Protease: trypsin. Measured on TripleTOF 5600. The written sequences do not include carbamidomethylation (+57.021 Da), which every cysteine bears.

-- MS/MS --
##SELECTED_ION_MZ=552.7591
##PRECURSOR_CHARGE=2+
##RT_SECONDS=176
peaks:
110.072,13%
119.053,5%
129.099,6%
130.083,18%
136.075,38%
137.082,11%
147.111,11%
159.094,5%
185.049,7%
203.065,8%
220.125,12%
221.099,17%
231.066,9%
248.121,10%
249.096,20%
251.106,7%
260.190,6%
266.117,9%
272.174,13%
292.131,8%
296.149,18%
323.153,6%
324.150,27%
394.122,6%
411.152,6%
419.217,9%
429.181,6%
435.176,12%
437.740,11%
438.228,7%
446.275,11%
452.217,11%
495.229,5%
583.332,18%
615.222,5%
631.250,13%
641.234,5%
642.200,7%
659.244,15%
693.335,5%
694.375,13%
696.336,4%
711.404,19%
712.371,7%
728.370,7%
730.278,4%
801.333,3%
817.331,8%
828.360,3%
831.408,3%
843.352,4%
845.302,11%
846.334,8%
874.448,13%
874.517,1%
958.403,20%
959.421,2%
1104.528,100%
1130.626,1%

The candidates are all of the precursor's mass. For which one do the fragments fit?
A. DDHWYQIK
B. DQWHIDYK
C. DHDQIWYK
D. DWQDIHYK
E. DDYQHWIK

The answer is E.

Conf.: very high, 99%
Marked peaks: 147.11: y1; 446.28: y3; 583.33: y4; 711.40: y5; 874.45: y6; 437.74: y6²⁺; 394.12: b3; 659.24: b5; 958.40: b7; 694.38: y5-NH3; 641.23: b5-H2O; 203.07: a2; 631.25: a5; 110.07: imm(H); 136.08: imm(Y); 159.09: imm(W)